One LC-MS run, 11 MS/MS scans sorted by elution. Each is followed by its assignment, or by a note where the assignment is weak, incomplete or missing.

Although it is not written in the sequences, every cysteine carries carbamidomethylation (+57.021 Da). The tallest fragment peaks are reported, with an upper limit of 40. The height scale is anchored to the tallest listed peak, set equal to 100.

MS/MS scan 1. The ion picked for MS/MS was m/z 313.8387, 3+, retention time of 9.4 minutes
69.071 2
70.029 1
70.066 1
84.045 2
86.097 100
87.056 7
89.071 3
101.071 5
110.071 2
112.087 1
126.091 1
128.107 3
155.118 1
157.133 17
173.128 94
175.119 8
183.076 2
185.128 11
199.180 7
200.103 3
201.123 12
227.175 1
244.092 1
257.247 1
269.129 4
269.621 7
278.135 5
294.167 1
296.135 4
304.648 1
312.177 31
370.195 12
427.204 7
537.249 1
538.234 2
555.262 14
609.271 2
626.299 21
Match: SLIAQDHR - 99%
Chemical formula: C39H66N14O13; Theoretical neutral mass: 938.4934 Da; Share of listed intensity explained: 93%; Bond coverage: 6 of 7; Residues the ladder does not order: S1-L2
Peak assignments: 84.045 = imm. Q-NH3, 86.097 = imm. L/I, 101.071 = imm. Q, 110.071 = imm. H, 112.087 = imm. R-NH3, 157.133 = internal-IA-CO, 173.128 = a2, 175.119 = y1, 185.128 = internal-IA, 199.180 = internal-LI-CO, 200.103 = internal-AQ, 201.123 = b2, 227.175 = internal-LI, 244.092 = internal-QD, 269.129 = y4-H2O++, 269.621 = y4-NH3++, 278.135 = y4++, 294.167 = y2-H2O, 304.648 = y5-H2O++, 312.177 = y2, 370.195 = y6++, 427.204 = y3, 537.249 = y4-H2O, 538.234 = y4-NH3, 555.262 = y4, 609.271 = y5-NH3, 626.299 = y5

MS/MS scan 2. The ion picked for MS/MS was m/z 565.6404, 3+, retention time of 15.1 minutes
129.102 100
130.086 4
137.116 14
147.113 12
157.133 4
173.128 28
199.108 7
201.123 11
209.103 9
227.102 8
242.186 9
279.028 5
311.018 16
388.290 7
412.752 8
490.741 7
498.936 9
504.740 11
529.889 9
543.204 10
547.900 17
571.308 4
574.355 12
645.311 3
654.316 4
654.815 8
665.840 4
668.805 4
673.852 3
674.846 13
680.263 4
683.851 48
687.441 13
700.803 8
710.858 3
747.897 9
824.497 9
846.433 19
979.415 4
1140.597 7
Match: SLKPESGGN(+0.98)HIADLKK - 99%
Chemical formula: C73H123N21O25; Theoretical neutral mass: 1693.8999 Da; Share of listed intensity explained: 71%; Bond coverage: 9 of 15; Residues the ladder does not order: S1-L2, P4-E5, S6-N9, A12-D13
Peak assignments: 129.102 = y1-H2O, 130.086 = y1-NH3, 147.113 = y1, 173.128 = a2, 199.108 = internal-PE-CO, 201.123 = b2, 227.102 = internal-PE, 242.186 = internal-LK, 388.290 = y3, 412.752 = y7++, 498.936 = y14+++, 504.740 = b10++, 543.204 = internal-PESGGN(+0.98), 574.355 = y5, 645.311 = b13-H2O++, 654.316 = b13++, 674.846 = y13-H2O++, 683.851 = y13++, 687.441 = y6, 710.858 = b14++, 747.897 = y14++, 824.497 = y7, 1140.597 = y11

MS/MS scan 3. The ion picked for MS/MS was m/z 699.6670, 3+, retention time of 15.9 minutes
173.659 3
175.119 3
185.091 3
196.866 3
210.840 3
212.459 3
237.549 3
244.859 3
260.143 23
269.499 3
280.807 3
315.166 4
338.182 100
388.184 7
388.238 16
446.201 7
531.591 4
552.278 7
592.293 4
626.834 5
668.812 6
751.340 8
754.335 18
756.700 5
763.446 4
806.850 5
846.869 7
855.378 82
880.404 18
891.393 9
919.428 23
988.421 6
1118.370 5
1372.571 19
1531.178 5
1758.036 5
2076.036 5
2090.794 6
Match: MKKPSTSGQNFHSDVDYR - 90%
Chemical formula: C89H137N27O30S; Theoretical neutral mass: 2095.9745 Da; Share of listed intensity explained: 72%; Bond coverage: 8 of 17; Residues the ladder does not order: M1-K2, S5-F11, S13-D14, V15-D16
Peak assignments: 175.119 = y1, 185.091 = internal-PS, 260.143 = b2, 338.182 = y2, 388.238 = b3, 446.201 = y7++, 552.278 = y4, 754.335 = y6, 806.850 = y14++, 846.869 = y15-NH3++, 855.378 = y15++, 880.404 = b16++, 891.393 = y7, 919.428 = y16++

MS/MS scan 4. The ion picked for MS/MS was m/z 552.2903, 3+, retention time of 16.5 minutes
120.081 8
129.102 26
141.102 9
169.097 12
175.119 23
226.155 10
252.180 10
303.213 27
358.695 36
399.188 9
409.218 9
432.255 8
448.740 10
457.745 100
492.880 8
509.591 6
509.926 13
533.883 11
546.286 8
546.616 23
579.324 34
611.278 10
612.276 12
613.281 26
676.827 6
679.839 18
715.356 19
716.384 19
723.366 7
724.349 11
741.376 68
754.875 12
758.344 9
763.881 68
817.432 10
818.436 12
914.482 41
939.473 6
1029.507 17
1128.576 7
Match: KPATEVDPTHFEKR - 99%
Chemical formula: C73H115N21O23; Theoretical neutral mass: 1653.8475 Da; Share of listed intensity explained: 87%; Bond coverage: 12 of 13; Residues the ladder does not order: T4-E5
Peak assignments: 120.081 = imm. F, 141.102 = internal-PA-CO, 169.097 = internal-PA, 175.119 = y1, 226.155 = b2, 303.213 = y2, 358.695 = y5++, 399.188 = internal-PATE, 409.218 = y6++, 432.255 = y3, 448.740 = y7-H2O++, 457.745 = y7++, 509.591 = y13+++, 546.286 = parent-H2O+++, 546.616 = parent-NH3+++, 579.324 = y4, 612.276 = internal-PTHFE, 613.281 = internal-PATEVD, 676.827 = b12++, 679.839 = y11++, 715.356 = y12++, 716.384 = y5, 723.366 = b7-H2O, 724.349 = b7-NH3, 741.376 = b7, 754.875 = y13-H2O++, 763.881 = y13++, 817.432 = y6, 914.482 = y7, 939.473 = b9, 1029.507 = y8, 1128.576 = y9

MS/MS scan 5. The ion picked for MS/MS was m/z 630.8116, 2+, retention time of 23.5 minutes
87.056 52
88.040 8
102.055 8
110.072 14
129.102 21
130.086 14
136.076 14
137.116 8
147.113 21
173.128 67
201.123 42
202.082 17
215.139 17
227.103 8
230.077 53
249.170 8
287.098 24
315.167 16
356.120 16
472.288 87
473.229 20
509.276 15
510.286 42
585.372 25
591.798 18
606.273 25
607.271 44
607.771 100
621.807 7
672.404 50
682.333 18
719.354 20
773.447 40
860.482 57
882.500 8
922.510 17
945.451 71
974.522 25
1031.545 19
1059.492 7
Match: NN(+0.98)GNSTSLPLSR - 80% / N(+0.98)NGNSTSLPLSR - 20%
Peak assignments (top candidate): 87.056 = a1, 202.082 = a2, 230.077 = b2, 287.098 = b3, 472.288 = y4, 585.372 = y5, 621.807 = parent-H2O++, 672.404 = y6, 773.447 = y7, 860.482 = y8, 974.522 = y9, 1031.545 = y10

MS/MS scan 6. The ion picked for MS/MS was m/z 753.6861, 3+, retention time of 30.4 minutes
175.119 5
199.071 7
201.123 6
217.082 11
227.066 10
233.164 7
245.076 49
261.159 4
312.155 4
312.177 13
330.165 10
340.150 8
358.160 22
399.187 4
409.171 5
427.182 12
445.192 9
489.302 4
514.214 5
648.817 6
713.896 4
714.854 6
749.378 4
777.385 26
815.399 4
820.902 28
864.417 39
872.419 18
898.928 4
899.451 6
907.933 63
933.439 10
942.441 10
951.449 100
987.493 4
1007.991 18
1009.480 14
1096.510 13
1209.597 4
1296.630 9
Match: (+42.01)-SDLSSSSGSLSLSHGSSSLEHR - 99%
Chemical formula: C90H147N29O39; Theoretical neutral mass: 2258.0411 Da; Share of listed intensity explained: 88%; Bond coverage: 14 of 21; Residues the ladder does not order: S1-D2, G8-L10, S16-E20
Peak assignments: 175.119 = y1, 201.123 = internal-LS, 217.082 = a2, 227.066 = b2-H2O, 245.076 = b2, 312.177 = y2, 330.165 = a3, 340.150 = b3-H2O, 358.160 = b3, 427.182 = b4-H2O, 445.192 = b4, 514.214 = b5-H2O, 648.817 = y12++, 777.385 = y15++, 815.399 = y7, 820.902 = y16++, 864.417 = y17++, 872.419 = y8, 898.928 = y18-H2O++, 907.933 = y18++, 942.441 = y19-H2O++, 951.449 = y19++, 1007.991 = y20++, 1009.480 = y9, 1096.510 = y10, 1209.597 = y11, 1296.630 = y12

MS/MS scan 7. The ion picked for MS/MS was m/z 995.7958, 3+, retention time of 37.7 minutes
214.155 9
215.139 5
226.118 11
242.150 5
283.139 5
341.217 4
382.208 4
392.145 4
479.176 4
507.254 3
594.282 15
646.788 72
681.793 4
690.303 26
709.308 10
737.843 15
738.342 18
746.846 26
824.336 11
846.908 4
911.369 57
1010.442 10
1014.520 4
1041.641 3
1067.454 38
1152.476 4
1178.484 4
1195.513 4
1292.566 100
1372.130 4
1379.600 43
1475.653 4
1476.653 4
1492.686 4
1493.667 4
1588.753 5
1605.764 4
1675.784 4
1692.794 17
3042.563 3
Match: QLVNNKDTTSFEDISPQGVSDDSSTGSR selected as M+1 - 90%
Chemical formula: C121H194N36O52; Theoretical neutral mass: 2983.3643 Da; Share of listed intensity explained: 96%; Bond coverage: 14 of 27; Residues the ladder does not order: Q1-L2, N4-T9, S10-D13, S24-R28
Peak assignments: 214.155 = a2, 226.118 = internal-PQ, 242.150 = b2, 283.139 = internal-PQG, 341.217 = b3, 382.208 = internal-PQGV, 392.145 = internal-FED, 479.176 = internal-SFED, 507.254 = y5, 594.282 = y6, 646.788 = y13++, 681.793 = y14-NH3++, 690.303 = y14++, 709.308 = y7, 737.843 = b13-H2O++, 738.342 = b13-NH3++, 746.846 = b13++, 824.336 = y8, 846.908 = b15++, 911.369 = y9, 1010.442 = y10, 1014.520 = b9, 1067.454 = y11, 1178.484 = y12-NH3, 1195.513 = y12, 1292.566 = y13, 1379.600 = y14, 1475.653 = b13-NH3, 1476.653 = b13-NH3 13C, 1492.686 = b13, 1588.753 = b14-NH3, 1605.764 = b14, 1675.784 = b15-NH3, 1692.794 = b15

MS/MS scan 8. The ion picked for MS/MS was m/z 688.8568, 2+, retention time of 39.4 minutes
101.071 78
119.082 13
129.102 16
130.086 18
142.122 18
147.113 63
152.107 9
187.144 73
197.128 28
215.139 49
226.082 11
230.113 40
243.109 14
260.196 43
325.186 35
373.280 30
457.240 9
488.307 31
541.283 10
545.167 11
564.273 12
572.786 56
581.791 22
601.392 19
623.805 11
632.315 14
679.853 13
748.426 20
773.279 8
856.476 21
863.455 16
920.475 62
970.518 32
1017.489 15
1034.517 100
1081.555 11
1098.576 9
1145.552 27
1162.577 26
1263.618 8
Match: LTQNGDM(+15.99)LDLLK - 99%
Chemical formula: C58H101N15O21S; Theoretical neutral mass: 1375.7017 Da; Share of listed intensity explained: 91%; Bond coverage: 11 of 11; Residues the ladder does not order: none
Peak assignments: 101.071 = imm. Q, 129.102 = y1-H2O, 130.086 = y1-NH3, 147.113 = y1, 187.144 = a2, 197.128 = b2-H2O, 215.139 = b2, 230.113 = internal-TQ, 243.109 = internal-QN, 260.196 = y2, 325.186 = b3-H2O, 373.280 = y3, 457.240 = b4, 488.307 = y4, 572.786 = y10-H2O++, 581.791 = y10++, 601.392 = y5, 623.805 = y11-NH3++, 632.315 = y11++, 679.853 = parent-H2O++, 748.426 = y6, 856.476 = y8-CH4SO, 863.455 = y7, 920.475 = y8, 970.518 = y9-CH4SO, 1017.489 = y9-NH3, 1034.517 = y9, 1098.576 = y10-CH4SO, 1145.552 = y10-NH3, 1162.577 = y10, 1263.618 = y11

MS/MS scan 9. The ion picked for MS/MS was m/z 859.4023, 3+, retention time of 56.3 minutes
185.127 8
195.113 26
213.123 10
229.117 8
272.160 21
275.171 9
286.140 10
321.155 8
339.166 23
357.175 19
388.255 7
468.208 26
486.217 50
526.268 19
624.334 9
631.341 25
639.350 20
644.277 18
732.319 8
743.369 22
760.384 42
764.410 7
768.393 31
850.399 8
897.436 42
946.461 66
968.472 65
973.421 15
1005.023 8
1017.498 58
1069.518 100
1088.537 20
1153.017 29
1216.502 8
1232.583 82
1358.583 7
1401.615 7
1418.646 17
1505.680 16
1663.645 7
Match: GLTPPASYNLDDDQAAWENELQK selected as M+1 - 65% / GLTPPASYN(+0.98)LDDDQAAWENELQK - 15% / GLTPPASYNLDDDQ(+0.98)AAWENELQK - 10%
Peak assignments (top candidate): 272.160 = b3, 275.171 = y2, 339.166 = internal-NEL-H2O, 357.175 = internal-NEL, 388.255 = y3, 486.217 = internal-ENEL, 624.334 = b7, 631.341 = y5, 760.384 = y6, 946.461 = y7, 1017.498 = y8, 1088.537 = y9

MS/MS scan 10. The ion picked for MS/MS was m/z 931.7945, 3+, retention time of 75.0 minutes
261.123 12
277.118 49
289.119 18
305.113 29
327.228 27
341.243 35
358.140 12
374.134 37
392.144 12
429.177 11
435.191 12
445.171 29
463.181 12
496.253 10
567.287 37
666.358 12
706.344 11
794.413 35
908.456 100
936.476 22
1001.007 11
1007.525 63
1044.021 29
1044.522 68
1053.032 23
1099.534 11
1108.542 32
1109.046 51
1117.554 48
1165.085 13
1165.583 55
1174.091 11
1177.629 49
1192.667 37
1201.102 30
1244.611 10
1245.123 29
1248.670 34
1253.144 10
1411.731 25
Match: STVM(+15.99)SLACTSQSLYAGLVNGAVASYAR - 90%
Chemical formula: C118H193N33O41S2; Theoretical neutral mass: 2792.3473 Da; Share of listed intensity explained: 43%; Bond coverage: 11 of 26; Residues the ladder does not order: S1-M4, S5-A7, C8-L13, G16-L17, G20-A21, S24-R27
Peak assignments: 435.191 = b4, 496.253 = y4, 567.287 = y5, 666.358 = y6, 706.344 = b7, 794.413 = y8, 908.456 = y9, 1007.525 = y10, 1044.522 = y20++, 1177.629 = y12, 1244.611 = y24-H2O++, 1245.123 = y24-H2O++ 13C, 1248.670 = y13, 1411.731 = y14

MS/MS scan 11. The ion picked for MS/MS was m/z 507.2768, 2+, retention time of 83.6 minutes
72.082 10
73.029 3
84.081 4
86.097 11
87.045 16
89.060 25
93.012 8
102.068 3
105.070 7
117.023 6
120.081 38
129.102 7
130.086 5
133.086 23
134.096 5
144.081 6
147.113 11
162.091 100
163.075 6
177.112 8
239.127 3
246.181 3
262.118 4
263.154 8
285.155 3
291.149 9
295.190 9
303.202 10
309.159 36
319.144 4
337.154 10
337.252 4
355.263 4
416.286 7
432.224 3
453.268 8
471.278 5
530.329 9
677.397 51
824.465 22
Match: (+42.01)-FFFNLGVK - 99%
Chemical formula: C52H72N10O11; Theoretical neutral mass: 1012.5382 Da; Share of listed intensity explained: 68%; Bond coverage: 7 of 7; Residues the ladder does not order: none
Peak assignments: 72.082 = imm. V, 84.081 = imm. K-NH3, 86.097 = imm. L/I, 120.081 = imm. F, 129.102 = y1-H2O, 130.086 = y1-NH3, 147.113 = y1, 162.091 = a1, 246.181 = y2, 262.118 = internal-FN, 285.155 = internal-NLG, 303.202 = y3, 309.159 = a2, 319.144 = b2-H2O, 337.154 = b2, 416.286 = y4, 432.224 = internal-FNLG, 530.329 = y5, 677.397 = y6, 824.465 = y7

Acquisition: Source species: Homo sapiens. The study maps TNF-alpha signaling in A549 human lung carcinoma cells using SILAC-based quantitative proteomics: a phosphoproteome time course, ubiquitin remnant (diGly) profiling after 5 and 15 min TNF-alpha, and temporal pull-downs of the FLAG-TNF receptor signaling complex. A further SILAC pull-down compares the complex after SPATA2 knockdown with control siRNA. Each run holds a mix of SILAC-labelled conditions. Recorded for this sample: strain: A549; material: cells; treatment: TNF-alpha; extract: FLAG-TNF receptor complex pull-down, in-gel digestion; method: SILAC labelling; fraction: 2. Digestion protease: trypsin. MS/MS fragmentation: HCD.